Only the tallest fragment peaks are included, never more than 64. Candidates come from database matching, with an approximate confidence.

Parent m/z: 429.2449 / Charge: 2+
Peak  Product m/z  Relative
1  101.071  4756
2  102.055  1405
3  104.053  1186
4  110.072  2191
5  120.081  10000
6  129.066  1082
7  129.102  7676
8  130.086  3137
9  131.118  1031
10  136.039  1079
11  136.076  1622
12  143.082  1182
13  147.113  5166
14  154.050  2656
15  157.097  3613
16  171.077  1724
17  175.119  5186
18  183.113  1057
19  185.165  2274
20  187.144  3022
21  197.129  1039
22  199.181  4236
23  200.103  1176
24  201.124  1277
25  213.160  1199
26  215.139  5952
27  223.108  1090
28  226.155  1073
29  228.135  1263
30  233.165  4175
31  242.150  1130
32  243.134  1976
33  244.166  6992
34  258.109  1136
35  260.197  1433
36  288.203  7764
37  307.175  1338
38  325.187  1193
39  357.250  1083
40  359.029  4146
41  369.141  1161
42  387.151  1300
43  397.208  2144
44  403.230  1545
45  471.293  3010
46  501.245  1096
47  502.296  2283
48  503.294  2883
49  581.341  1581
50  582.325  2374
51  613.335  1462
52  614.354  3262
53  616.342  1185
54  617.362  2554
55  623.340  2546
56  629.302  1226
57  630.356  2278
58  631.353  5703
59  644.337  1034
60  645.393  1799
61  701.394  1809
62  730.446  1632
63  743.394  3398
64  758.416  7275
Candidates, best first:
- VGAQVDLR, probability 99%
Modified residues: none | Theoretical neutral mass: 856.4767 Da | Precursor error: -1.7 ppm | Matched intensity: 28% | Bonds covered: 7 of 7 | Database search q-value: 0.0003 | Measured neutral mass: 856.475 Da
Annotated peaks:
Imm-Q 101.071
a2 129.102
b2 157.097
y1 175.119
b3 228.135
y2 288.203
y3 403.230
y4 502.296
y5-NH3 613.335
y5 630.356
y6 701.394
y7 758.416

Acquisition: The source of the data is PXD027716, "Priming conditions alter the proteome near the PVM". Sample from Mus musculus. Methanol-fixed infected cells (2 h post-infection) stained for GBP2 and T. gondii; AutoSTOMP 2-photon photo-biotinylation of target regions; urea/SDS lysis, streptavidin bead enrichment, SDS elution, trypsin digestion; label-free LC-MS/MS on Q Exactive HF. The sample: strain: T. gondii ME49 expressing GFP and luciferase; material: bone marrow-derived dendritic cells; treatment: Toxoplasma gondii infection; time: 2 h post-infection. The digestion used trypsin. MS instrument: Q Exactive HF | fragmentation: HCD.